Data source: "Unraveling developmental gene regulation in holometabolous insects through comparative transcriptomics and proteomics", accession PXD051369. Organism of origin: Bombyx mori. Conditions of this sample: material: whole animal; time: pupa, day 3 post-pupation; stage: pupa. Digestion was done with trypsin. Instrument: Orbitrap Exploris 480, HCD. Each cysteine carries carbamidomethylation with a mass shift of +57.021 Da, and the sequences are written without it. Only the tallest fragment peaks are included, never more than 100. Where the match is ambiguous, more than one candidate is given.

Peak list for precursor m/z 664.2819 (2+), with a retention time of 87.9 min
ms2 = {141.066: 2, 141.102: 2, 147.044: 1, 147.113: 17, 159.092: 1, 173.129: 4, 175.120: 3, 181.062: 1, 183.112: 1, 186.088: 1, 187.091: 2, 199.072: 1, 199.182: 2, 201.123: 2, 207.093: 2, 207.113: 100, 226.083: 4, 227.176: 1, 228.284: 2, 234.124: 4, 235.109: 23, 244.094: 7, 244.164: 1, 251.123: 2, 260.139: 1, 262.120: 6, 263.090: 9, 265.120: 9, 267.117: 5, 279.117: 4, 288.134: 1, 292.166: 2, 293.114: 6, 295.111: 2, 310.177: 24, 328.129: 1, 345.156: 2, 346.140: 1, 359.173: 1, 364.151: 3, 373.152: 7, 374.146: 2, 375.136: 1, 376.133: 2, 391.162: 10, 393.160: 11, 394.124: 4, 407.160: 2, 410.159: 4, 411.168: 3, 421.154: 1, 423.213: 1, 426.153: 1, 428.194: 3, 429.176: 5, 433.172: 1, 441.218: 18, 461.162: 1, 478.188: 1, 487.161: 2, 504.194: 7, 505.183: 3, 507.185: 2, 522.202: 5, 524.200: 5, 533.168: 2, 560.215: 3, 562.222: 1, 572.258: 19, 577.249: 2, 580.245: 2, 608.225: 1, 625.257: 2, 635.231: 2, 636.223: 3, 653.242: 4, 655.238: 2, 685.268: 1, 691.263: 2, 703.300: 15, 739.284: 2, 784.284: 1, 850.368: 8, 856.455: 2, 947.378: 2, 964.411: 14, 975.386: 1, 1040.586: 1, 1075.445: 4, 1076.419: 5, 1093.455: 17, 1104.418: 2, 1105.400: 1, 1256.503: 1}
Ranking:
#1 AYENFMMMYK | 0.99
PTMs: none | Formula: C60H86N12O16S3 | Calculated mass: 1326.5447 Da | Precursor mass error: +3.4 ppm | Cleavages seen: 8 of 9 | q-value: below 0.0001 | Observed mass: 1326.549 Da | Residues the ladder does not order: A1-Y2
Peak annotations:
mz,ion
207.113,a2
310.177,y2
235.109,b2
572.258,y4
441.218,y3
147.113,y1
1093.455,y8
703.300,y5
964.411,y7
393.160,int NFM
391.162,int ENF
263.090,int MM
265.120,int YE-CO
850.368,y6
244.094,int EN
373.152,int ENF-H2O
262.120,int NF
293.114,int YE
524.200,int NFMM
522.202,int ENFM
267.117,int MY-CO
1076.419,y8-NH3
410.159,int FMM
279.117,int FM
1075.445,y8-H2O
226.083,int EN-H2O
234.124,int NF-CO
364.151,b3
625.257,b5
407.160,int YEN
947.378,y7-NH3
292.166,y2-H2O
251.123,int FM-CO
295.111,int MY
739.284,b6-NH3
346.140,b3-H2O
426.153,int MMY